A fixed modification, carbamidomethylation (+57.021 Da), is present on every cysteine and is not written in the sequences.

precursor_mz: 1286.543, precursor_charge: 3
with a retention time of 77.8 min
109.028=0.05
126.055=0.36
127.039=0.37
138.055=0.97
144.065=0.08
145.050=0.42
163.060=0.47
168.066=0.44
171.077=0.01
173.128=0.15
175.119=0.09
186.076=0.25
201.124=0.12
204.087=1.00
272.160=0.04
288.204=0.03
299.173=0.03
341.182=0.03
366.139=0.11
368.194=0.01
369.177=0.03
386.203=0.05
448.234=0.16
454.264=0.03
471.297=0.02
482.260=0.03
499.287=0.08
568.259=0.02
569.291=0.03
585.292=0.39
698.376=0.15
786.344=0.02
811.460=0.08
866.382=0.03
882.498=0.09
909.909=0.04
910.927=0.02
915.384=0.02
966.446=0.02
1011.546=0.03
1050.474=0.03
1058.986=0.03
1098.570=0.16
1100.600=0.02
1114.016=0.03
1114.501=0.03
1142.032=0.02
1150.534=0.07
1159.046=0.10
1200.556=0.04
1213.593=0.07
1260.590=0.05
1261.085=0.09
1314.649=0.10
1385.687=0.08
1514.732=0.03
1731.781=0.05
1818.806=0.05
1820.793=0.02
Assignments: 175.119 is y1, 288.204 is y2, 448.234 is y3, 585.292 is y4, 698.376 is y5, 811.460 is y6, 882.498 is y7, 1011.546 is y8, 1098.570 is y9, 1213.593 is y10, 1314.649 is y11, 1385.687 is y12, 1514.732 is y13, 1731.781 is y15, 1818.806 is y16, 909.909 is y16^2, 966.446 is y17^2, 1058.986 is y19^2, 201.124 is b2, 272.160 is b3, 386.203 is b4, 499.287 is b5, 568.259 is y4-NH3, 341.182 is y5-NH3^2, 1050.474 is y19-NH3^2, 368.194 is b4-H2O, 369.177 is b4-NH3, 482.260 is b5-NH3, 569.291 is b6-NH3, 786.344 is b8-NH3, 915.384 is b9-NH3, 173.128 is a2, 138.055 is ox HexNAc fragment, 144.065 is ox HexNAc fragment, 168.066 is ox HexNAc-2H2O, 186.076 is ox HexNAc-H2O, 204.087 is ox HexNAc, 366.139 is ox HexHexNAc, 1159.046 is Y0^2, 1260.590 is Y1^2, 299.173 is int(ANL), 1261.085 is Y1^2+i
Best candidate: TVAN(HexNAc2Hex7)LSGCEATDSEALIHCLR
ID confidence: 0.90
Lower-ranked matches: none
Modifications: an N-glycan of composition HexNAc2Hex7 on N4
Formula: C152H253N31O80S2
Calculated mass: 3856.6123 Da
Bonds covered: 18 of 20
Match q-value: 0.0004
Measured neutral mass: 3856.607 Da
Order not shown by the fragments: T1-V2, G7-C8

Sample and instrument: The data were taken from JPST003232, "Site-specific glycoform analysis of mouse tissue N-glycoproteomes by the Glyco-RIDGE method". Derived from Mus musculus. Recorded for this sample: material: liver. The proteins underwent trypsin digestion. Acquisition instrument: LTQ Orbitrap Velos.